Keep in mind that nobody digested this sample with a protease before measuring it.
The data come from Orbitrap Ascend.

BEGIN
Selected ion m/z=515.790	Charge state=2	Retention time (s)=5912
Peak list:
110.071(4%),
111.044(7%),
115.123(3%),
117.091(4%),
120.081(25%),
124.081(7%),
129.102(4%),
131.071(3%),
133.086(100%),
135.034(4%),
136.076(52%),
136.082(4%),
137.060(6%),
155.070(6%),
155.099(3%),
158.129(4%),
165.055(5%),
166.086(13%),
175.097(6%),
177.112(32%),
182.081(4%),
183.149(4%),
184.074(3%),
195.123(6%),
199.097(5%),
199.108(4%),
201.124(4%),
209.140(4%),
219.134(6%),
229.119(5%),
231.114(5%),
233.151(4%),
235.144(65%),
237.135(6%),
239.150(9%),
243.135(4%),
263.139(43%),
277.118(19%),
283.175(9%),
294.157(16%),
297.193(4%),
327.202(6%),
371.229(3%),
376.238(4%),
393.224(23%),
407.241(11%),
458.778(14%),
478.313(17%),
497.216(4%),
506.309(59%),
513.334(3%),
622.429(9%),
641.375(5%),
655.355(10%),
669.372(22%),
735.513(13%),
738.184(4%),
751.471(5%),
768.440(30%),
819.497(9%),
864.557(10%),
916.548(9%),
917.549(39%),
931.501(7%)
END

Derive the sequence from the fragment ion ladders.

The uncharged mass of the precursor at m/z 515.790 (2+) is 1029.565 Da.

y series (read from the C-terminus; start 19.018, water plus a proton):
y1 166.086: +147.068 = F
y 655.355: +489.269 = a stretch of undetermined residues
y 931.501: +276.146 = a mass that would fit L/I + Y
Last y ion to MH+: 99.07 = V

Here is the b series, read from the N-terminus and starting from a proton (1.007):
b2 263.139: +262.132 = a mass that would fit V + Y
b 669.372: +406.233 = a stretch of undetermined residues
b 768.440: +99.068 = V
Gap from the last b ion to MH+ - H2O: 244.12 = a mass that would fit F + P, or L/I + M

Joining the ladders at b 263.139 and y 931.501: 163.06 = Y
Joining the ladders at b 263.139 and y 655.355: 113.09 = L/I
Joining the ladders at b 669.372 and y 655.355: 293.15 = a mass that would fit H + R
Joining the ladders at b 768.440 and y 166.086: 97.05 = P

What the steps support is VYL[gap 293.15]VPF; they leave the rest open. Each L may be isoleucine.

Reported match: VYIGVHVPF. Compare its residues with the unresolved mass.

GVH accounts for the 293.15 gap (calc. 293.149).
The peptide's calculated mass is 1029.565 Da.

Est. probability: 0.99
Matched peaks: 110.071: immonium H | 120.081: immonium F | 136.076: immonium Y | 166.086: y1 | 235.144: a2 | 263.139: b2 | 294.157: int GVH | 393.224: int GVHV | 407.241: int IGVH | 641.375: a6 | 655.355: y6 | 669.372: b6 | 768.440: b7 | 931.501: y8
Probable second peptide in the scan: LPAKILVEF, charge 2, m/z 515.32; its peaks: 735.513: b7 | 819.497: y7 | 864.557: b8 | 916.548: y8